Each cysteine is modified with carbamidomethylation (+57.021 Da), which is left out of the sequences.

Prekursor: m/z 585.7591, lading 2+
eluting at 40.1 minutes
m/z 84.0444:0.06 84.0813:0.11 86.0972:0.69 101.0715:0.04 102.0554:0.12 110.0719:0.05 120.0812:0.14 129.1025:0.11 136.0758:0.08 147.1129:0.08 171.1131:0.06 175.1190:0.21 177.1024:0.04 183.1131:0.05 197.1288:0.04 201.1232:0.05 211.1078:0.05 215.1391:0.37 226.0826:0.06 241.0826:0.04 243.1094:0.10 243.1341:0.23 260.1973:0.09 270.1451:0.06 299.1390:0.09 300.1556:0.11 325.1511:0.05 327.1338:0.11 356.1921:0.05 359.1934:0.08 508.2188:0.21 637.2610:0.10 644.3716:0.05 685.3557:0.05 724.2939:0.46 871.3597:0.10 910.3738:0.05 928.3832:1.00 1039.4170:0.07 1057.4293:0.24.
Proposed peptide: LEGFSESMDR (confidence 99%)
Modified residues: none | Theoretical neutral mass: 1169.5023 Da | Precursor error: +1.2 ppm | Share of listed intensity explained: 72% | Backbone bonds with an ion: 7 of 9 | From protein: Uncharacterized protein (FUT82_04485, A0A0B7GW31) | Residues: 888-897 | Residues the ladder does not order: S7-D9
Ion assignments: y8 at 928.3832; immonium L/I at 86.0972; y6 at 724.2939; a2 at 215.1391; y9 at 1057.4293; b2 at 243.1341; y1 at 175.1190; y4 at 508.2188; immonium F at 120.0812; immonium E at 102.0554; b3 at 300.1556; y5 at 637.2610; y7 at 871.3597; y9-H2O at 1039.4170; immonium E-H2O at 84.0444; y8-H2O at 910.3738

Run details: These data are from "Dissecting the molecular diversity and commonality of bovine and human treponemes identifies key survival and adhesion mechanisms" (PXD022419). The sample: organism: Treponema phagedenis; material: cell pellet. The proteins had been digested by trypsin. The measurements were made on Q Exactive.